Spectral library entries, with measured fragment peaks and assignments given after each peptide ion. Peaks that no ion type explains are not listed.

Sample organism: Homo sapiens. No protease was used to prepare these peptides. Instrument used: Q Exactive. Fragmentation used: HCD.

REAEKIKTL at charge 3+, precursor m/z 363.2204
84.045 14 immonium E-18
84.081 33 immonium K-17
86.097 100 immonium L/I
102.055 17 immonium E
112.087 3 immonium R-17
132.102 25 y1
215.139 5 y2-18
233.149 2 y2
242.187 3 internal KI
286.150 6 b2
329.193 4 a3
357.188 11 b3
357.221 5 precursor-18^3
361.245 2 y3
428.258 6 b7^2
458.234 6 a4
469.772 5 b8-18^2
478.777 5 b8^2
486.230 35 b4
614.327 3 b5
727.410 3 b6
Conf.: very high

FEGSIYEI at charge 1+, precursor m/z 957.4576
86.097 25 immonium L/I
120.081 37 immonium F
136.076 25 immonium Y
240.134 27 internal GSI-18
243.134 19 y2-18
249.124 16 a2
249.159 9 internal IY-28
258.145 23 internal GSI
261.141 9 y2
265.119 15 internal YE-28
277.118 60 b2
277.155 16 internal IY
293.113 70 internal YE
334.140 54 b3
387.189 17 internal EGSI
403.160 100 b4-18
406.199 23 y3-18
421.168 57 b4
424.208 24 y3
506.262 59 a5
516.246 57 b5-18
534.256 25 b5
669.324 17 a6
679.306 24 b6-18
697.316 8 b6
808.346 10 b7-18
826.348 9 b7
Conf.: very high

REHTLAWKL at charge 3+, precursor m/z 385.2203
84.045 15 immonium E-18
84.081 27 immonium K-17
86.097 100 immonium L/I
102.055 19 immonium E
110.072 17 immonium H
132.102 22 y1
159.092 17 immonium W
212.108 5 b3^2
260.197 9 y2
379.217 8 precursor-18^3
423.210 10 b3
708.377 7 b6
Conf.: high

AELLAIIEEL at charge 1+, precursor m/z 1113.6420
86.097 16 immonium L/I
132.102 5 y1
201.088 5 b2
243.135 9 y2-18
298.213 15 internal LLA
314.171 22 b3
356.217 6 internal ELL
372.177 6 y3-18
390.187 4 y3
399.260 7 a4
411.297 11 internal LLAI
427.256 28 b4
470.298 15 a5
480.282 7 b5-18
498.293 100 b5
583.382 18 a6
593.365 4 b6-18
611.376 82 b6
669.382 2 y6-18
724.460 14 b7
782.463 2 y7-18
853.502 7 b8
Conf.: very high

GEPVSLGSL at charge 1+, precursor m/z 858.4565
70.066 49 immonium P
72.082 51 immonium V
86.097 100 immonium L/I
102.055 11 immonium E
132.102 21 y1
187.072 14 b2
201.124 19 y2-18
219.134 13 y2
258.146 13 y3-18
266.149 13 internal PVS-18
276.155 12 y3
284.124 21 b3
284.161 26 internal PVS
345.176 12 internal SLGS
383.193 16 b4
397.248 14 internal PVSL
458.262 12 y5-18
476.272 30 y5
555.314 14 a6
565.298 22 b6-18
583.309 27 b6
640.328 17 b7
654.384 13 y7-18
672.392 81 y7
709.345 12 b8-18
727.365 17 b8
Conf.: very high

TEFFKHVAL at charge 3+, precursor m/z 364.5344
84.045 26 immonium E-18
84.081 37 immonium K-17
86.097 100 immonium L/I
102.055 10 immonium E
110.072 10 immonium H
120.081 71 immonium F
132.102 40 y1
203.102 23 a2
203.139 12 y2
231.097 11 b2
284.185 18 y5^2
431.252 11 y7^2
486.768 8 y8-18^2
567.363 7 y5
772.376 7 b6-18
Conf.: very high